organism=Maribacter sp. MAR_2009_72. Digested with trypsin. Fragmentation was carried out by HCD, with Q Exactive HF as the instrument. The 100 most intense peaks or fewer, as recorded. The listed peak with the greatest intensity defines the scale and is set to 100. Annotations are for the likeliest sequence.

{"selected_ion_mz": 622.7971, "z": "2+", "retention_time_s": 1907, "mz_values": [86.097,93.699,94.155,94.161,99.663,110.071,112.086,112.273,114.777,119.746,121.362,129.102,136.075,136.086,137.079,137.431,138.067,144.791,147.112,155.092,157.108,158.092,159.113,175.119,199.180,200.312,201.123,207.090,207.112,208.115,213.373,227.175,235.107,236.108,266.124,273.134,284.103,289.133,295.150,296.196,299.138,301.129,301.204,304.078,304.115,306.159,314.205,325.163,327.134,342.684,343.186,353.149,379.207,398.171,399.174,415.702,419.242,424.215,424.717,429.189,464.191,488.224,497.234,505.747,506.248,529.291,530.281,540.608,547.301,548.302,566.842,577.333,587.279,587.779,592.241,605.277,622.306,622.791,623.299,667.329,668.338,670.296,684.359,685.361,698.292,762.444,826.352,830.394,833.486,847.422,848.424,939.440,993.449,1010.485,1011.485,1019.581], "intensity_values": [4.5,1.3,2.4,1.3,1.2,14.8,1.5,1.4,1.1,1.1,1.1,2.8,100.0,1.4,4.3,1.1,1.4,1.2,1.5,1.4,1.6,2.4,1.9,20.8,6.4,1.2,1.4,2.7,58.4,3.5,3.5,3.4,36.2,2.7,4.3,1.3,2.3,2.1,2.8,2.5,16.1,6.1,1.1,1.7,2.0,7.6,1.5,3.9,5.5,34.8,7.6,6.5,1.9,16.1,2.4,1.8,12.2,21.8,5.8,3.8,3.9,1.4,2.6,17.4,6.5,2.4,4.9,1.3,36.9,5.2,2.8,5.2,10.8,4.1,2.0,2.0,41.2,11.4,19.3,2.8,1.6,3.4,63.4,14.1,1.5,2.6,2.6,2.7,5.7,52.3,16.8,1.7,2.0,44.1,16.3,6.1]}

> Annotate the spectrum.
175.119 y_1+
306.159 y_2+
419.242 y_3+
547.301 y_4+
684.359 y_5+
342.684 y_5++
847.422 y_6+
424.215 y_6++
1010.485 y_7+
505.747 y_7++
587.279 y_8++
235.107 b_2+
398.171 b_3+
698.292 b_5+
826.352 b_6+
939.440 b_7+
157.108 y_1-H2O+
158.092 y_1-NH3+
289.133 y_2-NH3+
529.291 y_4-H2O+
667.329 y_5-NH3+
830.394 y_6-NH3+
415.702 y_6-NH3++
497.234 y_7-NH3++
207.112 a_2+
670.296 a_5+
266.124 int HQ
273.134 int YH-CO
299.138 int YY-CO
301.129 int YH
327.134 int YY
379.207 int HQL
429.189 int YHQ
464.191 int YYH
86.097 immonium L/I
110.071 immonium H
112.086 immonium R-NH3
136.075 immonium Y
137.079 immonium Y isotope
208.115 a_2+ isotope
236.108 b_2+ isotope
343.186 y_5++ isotope
399.174 b_3+ isotope
424.717 y_6++ isotope
506.248 y_7++ isotope
548.302 y_4+ isotope
587.779 y_8++ isotope
668.338 y_5-NH3+ isotope
685.361 y_5+ isotope
848.424 y_6+ isotope
1011.485 y_7+ isotope

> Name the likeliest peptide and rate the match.
AYYYHQLMR (secure, 99%)
Likely also present: ILSVAGKPGLYK, 2+, precursor 623.38. Ions: y_1+ 147.112, b_2+ 227.175, b_3+ 314.205, y_5+ 577.333, y_7+ 762.444, y_8+ 833.486, y_10+ 1019.581